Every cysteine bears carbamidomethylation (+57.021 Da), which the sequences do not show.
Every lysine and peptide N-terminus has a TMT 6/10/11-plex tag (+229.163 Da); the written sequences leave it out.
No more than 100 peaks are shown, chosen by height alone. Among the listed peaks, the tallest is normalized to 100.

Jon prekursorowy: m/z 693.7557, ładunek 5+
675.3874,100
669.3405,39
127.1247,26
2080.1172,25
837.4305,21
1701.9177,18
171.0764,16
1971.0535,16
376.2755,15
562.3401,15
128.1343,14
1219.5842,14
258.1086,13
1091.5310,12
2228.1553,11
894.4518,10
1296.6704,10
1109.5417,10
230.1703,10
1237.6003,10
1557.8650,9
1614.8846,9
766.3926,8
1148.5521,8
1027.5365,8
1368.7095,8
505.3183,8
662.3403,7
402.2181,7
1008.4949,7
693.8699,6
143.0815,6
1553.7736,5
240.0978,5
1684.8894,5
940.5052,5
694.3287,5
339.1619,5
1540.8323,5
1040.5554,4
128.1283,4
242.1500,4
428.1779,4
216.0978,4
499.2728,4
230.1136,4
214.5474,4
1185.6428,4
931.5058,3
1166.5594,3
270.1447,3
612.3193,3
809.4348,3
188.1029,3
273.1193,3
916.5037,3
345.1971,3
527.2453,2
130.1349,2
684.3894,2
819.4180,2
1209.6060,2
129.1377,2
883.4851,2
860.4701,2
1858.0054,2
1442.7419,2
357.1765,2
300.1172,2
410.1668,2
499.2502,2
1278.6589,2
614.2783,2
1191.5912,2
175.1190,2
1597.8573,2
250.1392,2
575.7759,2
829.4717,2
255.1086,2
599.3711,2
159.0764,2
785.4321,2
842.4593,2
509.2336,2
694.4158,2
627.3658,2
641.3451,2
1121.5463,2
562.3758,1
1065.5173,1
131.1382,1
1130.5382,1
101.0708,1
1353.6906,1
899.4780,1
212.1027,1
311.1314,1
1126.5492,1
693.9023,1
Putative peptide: DGPP[+15.9949]GPAGNTGAP[+15.9949]GSP[+15.9949]GVSGPKGDAGQP[+15.9949]GEK - fair
Precursor neutral mass: 3463.742 Da
Matched peaks: y4 at 675.3874; b5 at 669.3405; reporter at 127.1247; b7 at 837.4305; y13 at 1701.9177; int. P[+15.9949]G at 171.0764; y16 at 1971.0535; y1 at 376.2755; y3 at 562.3401; reporter at 128.1343; b12-18 at 1219.5842; int. P[+15.9949]GS at 258.1086; b10-18 at 1091.5310; y19 at 2228.1553; b8 at 894.4518; b10 at 1109.5417; whole tag at 230.1703; b12 at 1237.6003; y11 at 1557.8650; y12 at 1614.8846; b6 at 766.3926; b11-18 at 1148.5521; y2 at 505.3183; b2 at 402.2181; b9 at 1008.4949; int. P[+15.9949]G-28 at 143.0815; int. P[+15.9949]GS-18 at 240.0978; y13-17 at 1684.8894; y11-17 at 1540.8323; reporter at 128.1283; int. QP[+15.9949]GE at 428.1779; int. NT at 216.0978; b3 at 499.2728; int. TGA at 230.1136; y7 at 931.5058; b11 at 1166.5594; int. P[+15.9949]GV at 270.1447; b4 at 612.3193; a7 at 809.4348; int. NT-28 at 188.1029; int. GNT at 273.1193; b1 at 345.1971; int. P[+15.9949]GSP[+15.9949]GV at 527.2453; reporter at 130.1349; b7-18 at 819.4180; a12 at 1209.6060; reporter at 129.1377; y6 at 860.4701; y15 at 1858.0054; int. SP[+15.9949]GV at 357.1765; int. P[+15.9949]GE at 300.1172; y12-17 at 1597.8573; int. GNT-18 at 255.1086; int. SGPK at 599.3711; int. TG at 159.0764; y5-18 at 785.4321; y6-18 at 842.4593; int. PKGD at 627.3658; a5 at 641.3451; reporter at 131.1382; immonium Q at 101.0708; int. TGA-18 at 212.1027

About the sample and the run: The sample comes from Homo sapiens. Proteolysis: trypsin. Instrument for these spectra: Q Exactive HF-X. Fragment m/z values are singly charged equivalents where a charge could be assigned, and as recorded otherwise.